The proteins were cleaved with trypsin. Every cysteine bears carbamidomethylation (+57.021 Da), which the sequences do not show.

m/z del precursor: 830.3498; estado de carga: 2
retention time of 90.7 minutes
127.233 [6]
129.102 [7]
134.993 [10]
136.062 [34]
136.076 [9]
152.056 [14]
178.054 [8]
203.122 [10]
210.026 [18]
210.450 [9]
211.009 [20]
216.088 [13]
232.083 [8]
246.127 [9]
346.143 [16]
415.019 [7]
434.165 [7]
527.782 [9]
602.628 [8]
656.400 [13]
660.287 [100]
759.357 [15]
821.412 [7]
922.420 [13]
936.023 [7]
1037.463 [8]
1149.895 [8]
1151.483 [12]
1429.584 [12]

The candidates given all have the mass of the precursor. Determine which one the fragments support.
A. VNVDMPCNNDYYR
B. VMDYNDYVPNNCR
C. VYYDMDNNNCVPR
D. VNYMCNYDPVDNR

VMDYNDYVPNNCR, labeled B. Matched b and y ions by option: 0 for A, 6 for B, 1 for C and 0 for D.

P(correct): 99%
Peak assignments: y5 = 660.29; y6 = 759.36; y7 = 922.42; y9 = 1151.48; y11 = 1429.58; b3 = 346.14; a2 = 203.12; immonium Y = 136.08